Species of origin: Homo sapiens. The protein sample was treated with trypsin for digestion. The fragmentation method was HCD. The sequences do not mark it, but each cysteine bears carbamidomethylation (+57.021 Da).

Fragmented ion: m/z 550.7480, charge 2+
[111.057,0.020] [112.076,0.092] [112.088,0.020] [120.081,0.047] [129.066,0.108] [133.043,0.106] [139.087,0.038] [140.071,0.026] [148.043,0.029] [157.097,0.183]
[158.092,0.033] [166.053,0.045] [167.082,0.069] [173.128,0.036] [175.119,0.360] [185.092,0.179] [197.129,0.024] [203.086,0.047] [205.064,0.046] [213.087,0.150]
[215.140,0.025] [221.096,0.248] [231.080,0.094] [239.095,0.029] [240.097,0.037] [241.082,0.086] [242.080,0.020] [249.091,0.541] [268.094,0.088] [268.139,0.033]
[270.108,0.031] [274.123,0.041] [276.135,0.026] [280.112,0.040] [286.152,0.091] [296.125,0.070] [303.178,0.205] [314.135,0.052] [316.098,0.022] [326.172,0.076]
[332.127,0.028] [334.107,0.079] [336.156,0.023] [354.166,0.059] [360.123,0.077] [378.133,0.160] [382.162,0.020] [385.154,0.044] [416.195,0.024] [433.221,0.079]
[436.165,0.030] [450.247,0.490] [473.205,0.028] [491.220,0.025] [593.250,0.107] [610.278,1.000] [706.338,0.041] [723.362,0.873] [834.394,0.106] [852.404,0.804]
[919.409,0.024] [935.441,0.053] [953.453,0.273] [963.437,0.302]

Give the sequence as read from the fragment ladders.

For precursor m/z 550.7480 and charge 2+: neutral mass 1099.481 Da.

Series: y; read from: C-terminus; start: water plus a proton (19.018):
y1 175.119: +156.101 = R
y2 303.178: +128.059 = Q
y3 450.247: +147.069 = F
y4 610.278: +160.031 = C(+57.02)
y5 723.362: +113.084 = L/I
y6 852.404: +129.042 = E
y7 953.453: +101.049 = T
Last y ion to MH+: 147.04 = M(+15.99)

Stepping through the b ions from the N-terminus, beginning from a proton (1.007):
b2 249.091: +248.084 = a gap, perhaps M(+15.99) + T
b3 378.133: +129.042 = E
b4 491.220: +113.087 = L/I

Peptide match M(+15.99)TELCFQR; calc. mass 1099.479 Da. These steps cannot tell L from I.

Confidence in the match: firm
Peaks accounted for: 175.119 y(1) +R; 303.178 y(2) +Q; 450.247 y(3) +F; 610.278 y(4) +C; 723.362 y(5) +L; 852.404 y(6) +E; 953.453 y(7) +T; 249.091 b(2) +M(+15.99)T; 378.133 b(3) +E; 491.220 b(4) +L; 158.092 y(1)-NH3; 286.152 y(2)-NH3; 433.221 y(3)-NH3; 593.250 y(4)-NH3; 706.338 y(5)-NH3; 834.394 y(6)-H2O; 935.441 y(7)-H2O; 185.092 b(2)-CH4SO; 231.080 b(2)-H2O; 314.135 b(3)-CH4SO; 360.123 b(3)-H2O; 473.205 b(4)-H2O; 221.096 a(2); 274.123 internal LC; 276.135 internal FQ; 436.165 internal CFQ; 112.088 imm. R-NH3; 120.081 imm. F; 133.043 imm. C(cam)